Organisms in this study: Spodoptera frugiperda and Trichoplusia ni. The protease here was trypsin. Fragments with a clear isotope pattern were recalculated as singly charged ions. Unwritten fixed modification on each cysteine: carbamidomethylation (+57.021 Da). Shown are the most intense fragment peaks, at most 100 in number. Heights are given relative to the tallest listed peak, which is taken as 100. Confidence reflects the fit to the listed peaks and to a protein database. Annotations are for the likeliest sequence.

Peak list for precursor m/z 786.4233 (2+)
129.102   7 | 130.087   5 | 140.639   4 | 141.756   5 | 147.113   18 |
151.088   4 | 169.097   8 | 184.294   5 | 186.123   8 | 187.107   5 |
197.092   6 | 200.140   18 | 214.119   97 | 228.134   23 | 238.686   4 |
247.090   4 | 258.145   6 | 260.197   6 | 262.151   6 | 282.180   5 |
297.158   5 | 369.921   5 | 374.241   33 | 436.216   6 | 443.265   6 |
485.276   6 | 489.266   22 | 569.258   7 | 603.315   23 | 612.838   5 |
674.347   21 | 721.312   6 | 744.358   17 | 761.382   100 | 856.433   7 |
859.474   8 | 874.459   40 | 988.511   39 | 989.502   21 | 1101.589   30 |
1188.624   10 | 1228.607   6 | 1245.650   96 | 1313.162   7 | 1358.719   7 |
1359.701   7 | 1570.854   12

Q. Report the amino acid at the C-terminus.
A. Lysine, K.

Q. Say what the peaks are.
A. y1 147.113; y2 260.197; y3 374.241; y4 489.266; y5 603.315; y6 674.347; y7 761.382; y8 874.459; y9 988.511; y10 1101.589; y11 1188.624; y12 1245.650; y13 1358.719; b2 214.119; y1-H2O 129.102; y1-NH3 130.087; y7-NH3 744.358; y12-NH3 1228.607; b2-NH3 197.092; a2 186.123; int NI-CO 200.140; int NI 228.134; int IGS 258.145

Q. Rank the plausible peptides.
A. VNIGSLNLSANN[+0.9840]NIK
ID confidence: 0.95

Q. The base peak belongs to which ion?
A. Ion y7 is the peak at m/z 761.382: the last 7 residues (SANNNIK), charge 1+.

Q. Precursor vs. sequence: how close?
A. We calculate m/z 786.4230, so the error is +0.4 ppm.

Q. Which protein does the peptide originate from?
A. RNA helicase (LOC118273842, A0A9R0ENI8, Spodoptera frugiperda), residues 437 to 451 (other genes whose proteins hold it: 1).